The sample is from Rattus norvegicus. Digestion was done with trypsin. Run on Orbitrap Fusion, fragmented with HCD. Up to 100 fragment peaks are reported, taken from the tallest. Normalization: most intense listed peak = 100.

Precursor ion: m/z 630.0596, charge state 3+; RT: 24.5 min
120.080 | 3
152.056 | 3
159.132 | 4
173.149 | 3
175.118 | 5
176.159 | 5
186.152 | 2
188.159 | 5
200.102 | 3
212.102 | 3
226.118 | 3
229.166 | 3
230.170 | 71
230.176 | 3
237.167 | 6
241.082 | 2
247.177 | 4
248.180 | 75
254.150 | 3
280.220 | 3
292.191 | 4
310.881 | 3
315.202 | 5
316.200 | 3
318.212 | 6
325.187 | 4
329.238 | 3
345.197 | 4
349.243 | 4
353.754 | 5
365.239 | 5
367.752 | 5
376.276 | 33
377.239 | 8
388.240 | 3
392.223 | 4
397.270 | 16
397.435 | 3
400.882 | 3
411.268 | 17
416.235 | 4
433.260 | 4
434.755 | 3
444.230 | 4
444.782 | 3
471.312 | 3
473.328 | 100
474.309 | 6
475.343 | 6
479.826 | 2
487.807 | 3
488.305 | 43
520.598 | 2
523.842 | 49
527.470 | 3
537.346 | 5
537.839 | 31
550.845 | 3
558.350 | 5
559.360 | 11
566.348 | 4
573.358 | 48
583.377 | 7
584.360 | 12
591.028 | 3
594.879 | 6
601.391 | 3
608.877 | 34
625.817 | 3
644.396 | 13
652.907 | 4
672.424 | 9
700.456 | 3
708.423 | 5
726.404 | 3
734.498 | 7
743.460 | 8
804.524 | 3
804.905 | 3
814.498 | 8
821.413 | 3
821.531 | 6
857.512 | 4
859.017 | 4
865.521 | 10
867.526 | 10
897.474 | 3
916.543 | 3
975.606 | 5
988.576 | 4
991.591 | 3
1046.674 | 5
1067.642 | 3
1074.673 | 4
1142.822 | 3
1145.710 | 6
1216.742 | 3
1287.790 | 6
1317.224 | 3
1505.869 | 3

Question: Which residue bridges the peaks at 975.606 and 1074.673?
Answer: They sit 99.067 apart, and that matches valine (V) (residue mass 99.068).

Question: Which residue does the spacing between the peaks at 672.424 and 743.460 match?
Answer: The gap amounts to 71.036; the matching residue is alanine (A) at residue mass 71.037.

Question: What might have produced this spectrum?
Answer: (+229.16)-FK(+229.16)SPGVAAAQPK(+229.16) - firm

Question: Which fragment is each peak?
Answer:
120.08,imm F
200.10,int AQ
226.12,int QP
230.17,intact tag
237.17,y2 2+
254.15,int PGV
325.19,int PGVA
349.24,a1
367.75,b2 2+
376.28,y1
377.24,b1
411.27,b3 2+
473.33,y2
488.31,b5 2+
537.84,b6 2+
573.36,b7 2+
583.38,y3-H2O
584.36,y3-NH3
601.39,y3
608.88,b8 2+
644.40,b9 2+
672.42,y4
708.42,b10 2+
734.50,b2
743.46,y5
814.50,y6
821.53,b3
975.61,b5
1046.67,a6
1067.64,y9
1074.67,b6
1145.71,b7
1216.74,b8
1287.79,b9

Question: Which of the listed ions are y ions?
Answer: y1, y2, y3, y4, y5, y6 and y9.

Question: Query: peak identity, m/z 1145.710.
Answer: m/z 1145.710, ion b7, the first 7 residues (FKSPGVA), charge 1+.